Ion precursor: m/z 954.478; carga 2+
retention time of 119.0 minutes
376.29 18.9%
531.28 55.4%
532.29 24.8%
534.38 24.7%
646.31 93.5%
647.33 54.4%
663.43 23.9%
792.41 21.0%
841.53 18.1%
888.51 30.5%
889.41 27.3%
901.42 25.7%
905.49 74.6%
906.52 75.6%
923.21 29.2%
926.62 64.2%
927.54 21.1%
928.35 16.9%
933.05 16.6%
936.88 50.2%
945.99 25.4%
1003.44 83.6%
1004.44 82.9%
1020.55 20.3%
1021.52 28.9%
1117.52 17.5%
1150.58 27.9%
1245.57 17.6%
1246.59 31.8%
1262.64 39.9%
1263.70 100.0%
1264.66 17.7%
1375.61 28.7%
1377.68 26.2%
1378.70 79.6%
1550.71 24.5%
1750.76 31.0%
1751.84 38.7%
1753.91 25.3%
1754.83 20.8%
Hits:
1. (tmt)-EGDDIEDIEESAK(tmt) - 0.99
Mods: a TMT 6/10/11-plex tag on the N-terminus and a TMT 6/10/11-plex tag on K13
Molecular formula: C74[13C]8H132N16[15N]2O33
Calculated mass: 1906.9413 Da
Explained intensity: 36%
Bonds covered: 8 of 12
Protein match: WASH complex subunit 2 (Washc2, Q6PGL7)
Species: Mus musculus
Measured neutral mass: 1906.941 Da
Order taken from the database: E1-D3, I5-E6, S11-A12
Annotation: b4 = 646.31; b7 = 1003.44; y6 = 905.49; b3 = 531.28; y9 = 1262.64; b6 = 888.51; y10 = 1377.68; b3+i = 532.29; y3 = 534.38; y4 = 663.43; y5 = 792.41; y7 = 1020.55; y1 = 376.29; b9 = 1245.57

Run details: Organism: Mus musculus. The study tests whether alternative complement pathway factor B (Cfb) is needed for sub-RPE deposit formation in Efemp1 R345W knock-in mice, a model with features of age-related macular degeneration. Eye proteomes from aged mice of different genotypes were compared by TMT11 multiplexed quantitative proteomics. All runs are fractions of one pooled labelled sample. Digestion of the proteins employed trypsin. Spectra were recorded on Orbitrap Fusion Lumos using CID fragmentation. MS2 resolution: low (0.5 m/z tolerance).